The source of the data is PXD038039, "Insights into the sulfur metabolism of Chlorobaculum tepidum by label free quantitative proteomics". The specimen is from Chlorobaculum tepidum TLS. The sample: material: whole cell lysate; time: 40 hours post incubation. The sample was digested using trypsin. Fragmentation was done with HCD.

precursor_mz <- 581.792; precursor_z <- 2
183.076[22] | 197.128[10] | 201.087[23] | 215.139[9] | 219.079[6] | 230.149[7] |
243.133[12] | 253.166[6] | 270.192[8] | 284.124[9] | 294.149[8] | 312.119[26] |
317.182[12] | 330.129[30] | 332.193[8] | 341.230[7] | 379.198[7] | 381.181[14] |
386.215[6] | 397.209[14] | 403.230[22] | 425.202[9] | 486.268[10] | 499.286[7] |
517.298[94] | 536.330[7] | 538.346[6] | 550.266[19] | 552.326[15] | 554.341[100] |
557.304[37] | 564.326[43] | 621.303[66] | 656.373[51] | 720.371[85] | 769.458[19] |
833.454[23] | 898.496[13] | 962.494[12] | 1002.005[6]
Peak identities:
| m/z | ion |
|---|---|
| 332.193 | y3 +GQK |
| 403.230 | y4 +A |
| 550.266 | y5 +M(+15.99) |
| 621.303 | y6 +A |
| 720.371 | y7 +V |
| 833.454 | y8 +I |
| 962.494 | y9 +E |
| 201.087 | b2 +EA |
| 330.129 | b3 +E |
| 486.268 | y5-64 |
| 557.304 | y6-64 |
| 656.373 | y7-64 |
| 769.458 | y8-64 |
| 898.496 | y9-64 |
| 183.076 | b2-18 |
| 312.119 | b3-18 |
| 425.202 | b4-18 |
Peptide: EAEIVAM(+15.99)AGQK
Chance of being right: 99%
Also possible: -
Molecular formula: C48H83N13O18S
Calculated monoisotopic mass: 1161.5700 Da
Backbone bonds with an ion: 7 of 10
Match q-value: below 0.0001
Protein: Protein translocase subunit SecA (secA, Q8KD18)
Organism: Chlorobaculum tepidum
Precursor neutral mass: 1161.569 Da